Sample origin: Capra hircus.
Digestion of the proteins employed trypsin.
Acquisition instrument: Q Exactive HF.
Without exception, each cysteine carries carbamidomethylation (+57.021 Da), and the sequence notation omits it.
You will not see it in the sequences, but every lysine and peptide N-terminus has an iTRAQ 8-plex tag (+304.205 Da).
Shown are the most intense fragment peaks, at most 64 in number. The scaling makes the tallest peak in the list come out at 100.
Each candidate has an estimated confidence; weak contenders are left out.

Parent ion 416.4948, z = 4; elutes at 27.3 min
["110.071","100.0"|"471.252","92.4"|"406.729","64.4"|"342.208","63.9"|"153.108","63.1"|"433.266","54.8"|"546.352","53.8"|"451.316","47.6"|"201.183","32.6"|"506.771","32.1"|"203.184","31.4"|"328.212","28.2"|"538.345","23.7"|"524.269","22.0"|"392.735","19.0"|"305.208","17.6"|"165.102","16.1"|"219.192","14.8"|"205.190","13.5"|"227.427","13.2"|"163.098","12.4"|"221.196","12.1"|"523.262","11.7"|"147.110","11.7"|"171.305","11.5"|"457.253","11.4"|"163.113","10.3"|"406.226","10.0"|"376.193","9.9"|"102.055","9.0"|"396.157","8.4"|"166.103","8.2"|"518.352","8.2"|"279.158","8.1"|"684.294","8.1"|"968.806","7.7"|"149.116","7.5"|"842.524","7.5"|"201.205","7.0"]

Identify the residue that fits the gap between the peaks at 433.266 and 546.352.
The separation is 113.086, consistent with leucine or isoleucine (L/I) at residue mass 113.084.

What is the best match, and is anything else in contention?
QIHEEALSK
ID confidence: 99%

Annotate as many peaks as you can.
mz,ion
102.055,immonium E
110.071,immonium H
342.208,b3++
406.729,b4++
433.266,b1
451.316,y1
471.252,b5++
506.771,b6++
518.352,a2
538.345,y2
546.352,b2

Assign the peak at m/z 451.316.
mz=451.316; ion=y1; description=the last residue (K), charge 1+

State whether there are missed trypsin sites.
There are none.